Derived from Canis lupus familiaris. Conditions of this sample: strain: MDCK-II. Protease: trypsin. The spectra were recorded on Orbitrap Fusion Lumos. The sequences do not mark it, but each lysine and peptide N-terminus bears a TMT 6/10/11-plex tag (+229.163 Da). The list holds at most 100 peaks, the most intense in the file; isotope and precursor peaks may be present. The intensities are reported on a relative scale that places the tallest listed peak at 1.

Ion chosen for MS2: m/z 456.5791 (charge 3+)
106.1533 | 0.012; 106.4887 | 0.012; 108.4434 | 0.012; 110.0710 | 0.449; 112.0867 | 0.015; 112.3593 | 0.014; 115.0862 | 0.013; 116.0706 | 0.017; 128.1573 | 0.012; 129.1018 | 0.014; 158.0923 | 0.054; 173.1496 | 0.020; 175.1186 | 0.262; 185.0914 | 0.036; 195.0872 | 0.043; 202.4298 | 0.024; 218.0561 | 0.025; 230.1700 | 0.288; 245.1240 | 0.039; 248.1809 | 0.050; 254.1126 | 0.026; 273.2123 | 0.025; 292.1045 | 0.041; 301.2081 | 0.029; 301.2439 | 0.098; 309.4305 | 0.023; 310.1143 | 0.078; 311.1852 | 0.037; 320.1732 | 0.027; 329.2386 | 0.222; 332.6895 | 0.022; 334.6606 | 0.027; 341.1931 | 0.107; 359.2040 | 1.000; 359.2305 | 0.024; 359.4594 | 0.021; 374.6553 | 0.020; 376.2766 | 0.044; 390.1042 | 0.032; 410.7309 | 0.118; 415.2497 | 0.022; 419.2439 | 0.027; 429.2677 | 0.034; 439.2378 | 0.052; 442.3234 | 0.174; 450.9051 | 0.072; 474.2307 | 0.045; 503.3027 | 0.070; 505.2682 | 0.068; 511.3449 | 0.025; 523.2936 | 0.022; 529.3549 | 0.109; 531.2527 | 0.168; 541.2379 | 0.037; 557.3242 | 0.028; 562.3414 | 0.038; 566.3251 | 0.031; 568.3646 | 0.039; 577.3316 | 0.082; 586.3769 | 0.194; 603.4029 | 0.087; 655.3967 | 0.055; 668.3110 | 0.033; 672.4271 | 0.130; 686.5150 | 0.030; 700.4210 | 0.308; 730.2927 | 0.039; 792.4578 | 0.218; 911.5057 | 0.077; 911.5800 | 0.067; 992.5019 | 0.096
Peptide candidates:
1. VLSGNHGDPSR (confidence 99%)
Modifications: only the fixed ones
Formula: C54[13C]4H95N18[15N]O19
Precursor mass error: -0.1 ppm
Backbone bonds with an ion: 9 of 10
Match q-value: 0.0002
Measured neutral mass: 1366.715 Da
Fragment matches: 110.07 (imm H), 112.09 (imm R-NH3), 158.09 (y1-NH3), 175.12 (y1), 185.09 (int. PS), 195.09 (int. HG), 230.17 (whole tag), 245.12 (y2-NH3), 301.24 (a1), 310.11 (int. HGD), 329.24 (b1), 334.66 (y6++), 341.19 (y3-H2O), 359.20 (y3), 410.73 (b6-NH3++), 419.24 (b6++), 439.24 (b7-NH3++), 442.32 (b2), 450.91 (prec-NH3+++), 474.23 (y4), 505.27 (b8++), 511.34 (b3-H2O), 529.35 (b3), 531.25 (y5), 568.36 (b4-H2O), 586.38 (b4), 668.31 (y6), 672.43 (a5), 700.42 (b5), 992.50 (b8-NH3)